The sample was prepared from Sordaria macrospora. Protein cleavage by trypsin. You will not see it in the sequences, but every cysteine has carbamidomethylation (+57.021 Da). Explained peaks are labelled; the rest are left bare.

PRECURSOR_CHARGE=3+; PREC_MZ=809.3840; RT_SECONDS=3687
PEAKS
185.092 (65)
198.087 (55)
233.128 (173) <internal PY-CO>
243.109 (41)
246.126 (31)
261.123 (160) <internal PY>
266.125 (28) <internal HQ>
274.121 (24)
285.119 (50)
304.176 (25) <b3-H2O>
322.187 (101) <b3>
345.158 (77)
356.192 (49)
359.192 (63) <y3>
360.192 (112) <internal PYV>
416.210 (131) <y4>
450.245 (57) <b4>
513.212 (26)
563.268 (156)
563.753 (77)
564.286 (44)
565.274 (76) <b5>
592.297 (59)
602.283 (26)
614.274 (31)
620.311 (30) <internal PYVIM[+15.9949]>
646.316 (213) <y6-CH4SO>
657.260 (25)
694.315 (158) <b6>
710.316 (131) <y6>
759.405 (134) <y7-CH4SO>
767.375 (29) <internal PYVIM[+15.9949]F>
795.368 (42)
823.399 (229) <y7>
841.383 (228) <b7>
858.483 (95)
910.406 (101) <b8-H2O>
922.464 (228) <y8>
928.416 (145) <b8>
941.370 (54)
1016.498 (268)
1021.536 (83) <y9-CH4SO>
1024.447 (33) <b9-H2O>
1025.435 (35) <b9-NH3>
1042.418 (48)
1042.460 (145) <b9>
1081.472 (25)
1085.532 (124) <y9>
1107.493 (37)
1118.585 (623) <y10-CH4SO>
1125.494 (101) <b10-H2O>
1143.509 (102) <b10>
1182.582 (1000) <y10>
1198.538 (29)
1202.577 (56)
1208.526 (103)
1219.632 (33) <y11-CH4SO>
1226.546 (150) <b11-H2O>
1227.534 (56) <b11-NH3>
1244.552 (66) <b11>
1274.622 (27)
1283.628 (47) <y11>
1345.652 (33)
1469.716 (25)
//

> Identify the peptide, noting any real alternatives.
ALHQDEFSNTTPYVIM[+15.9949]FGPDK
Chance of being right: 0.99
Other candidates: n/a